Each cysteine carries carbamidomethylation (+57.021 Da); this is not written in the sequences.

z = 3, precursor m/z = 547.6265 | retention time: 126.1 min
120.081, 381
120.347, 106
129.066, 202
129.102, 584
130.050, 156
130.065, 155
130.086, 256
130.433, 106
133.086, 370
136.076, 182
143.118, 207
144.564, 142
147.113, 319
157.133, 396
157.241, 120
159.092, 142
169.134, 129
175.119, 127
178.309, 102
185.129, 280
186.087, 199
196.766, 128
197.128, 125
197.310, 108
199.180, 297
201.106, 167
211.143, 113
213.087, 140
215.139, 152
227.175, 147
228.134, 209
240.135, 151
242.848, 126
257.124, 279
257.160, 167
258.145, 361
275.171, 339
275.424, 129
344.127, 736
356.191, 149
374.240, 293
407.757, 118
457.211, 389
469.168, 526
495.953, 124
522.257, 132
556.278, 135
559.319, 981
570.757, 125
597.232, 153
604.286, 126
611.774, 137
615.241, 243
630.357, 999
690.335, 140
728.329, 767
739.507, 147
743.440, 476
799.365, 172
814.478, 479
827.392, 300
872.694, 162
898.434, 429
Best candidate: VGDPMDLVALAGQVQK
Confidence: secure
PTMs: none
Cleavages seen: 9 of 15
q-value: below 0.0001
Source protein: Chromosome 1 open reading frame 50 (cunh1orf50, E6ZGA2)
Residues: 40-55
Organism: Dicentrarchus labrax
Order taken from the database: V1-D6, G12-Q13
Annotated peaks: AG internal 129.066, a2 129.102, y1-NH3 130.086, y1 147.113, AL-CO internal 157.133, AL internal 185.129, GQ internal 186.087, DP internal 213.087, QV internal 228.134, AGQ internal 257.124, y2-H2O 257.160, y2-NH3 258.145, y2 275.171, DPM internal 344.127, QVQ internal 356.191, y3 374.240, PMDL internal 457.211, PMDLV internal 556.278, y5 559.319, b6-H2O 597.232, b6 615.241, y6 630.357, b7 728.329, y7 743.440, y8 814.478, b8 827.392, b9 898.434

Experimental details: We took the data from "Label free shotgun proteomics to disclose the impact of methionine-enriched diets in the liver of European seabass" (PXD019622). Sample from Dicentrarchus labrax. Recorded for this sample: material: liver; time: 85 days of feeding. Digestion enzyme: trypsin. Instrument | Q Exactive.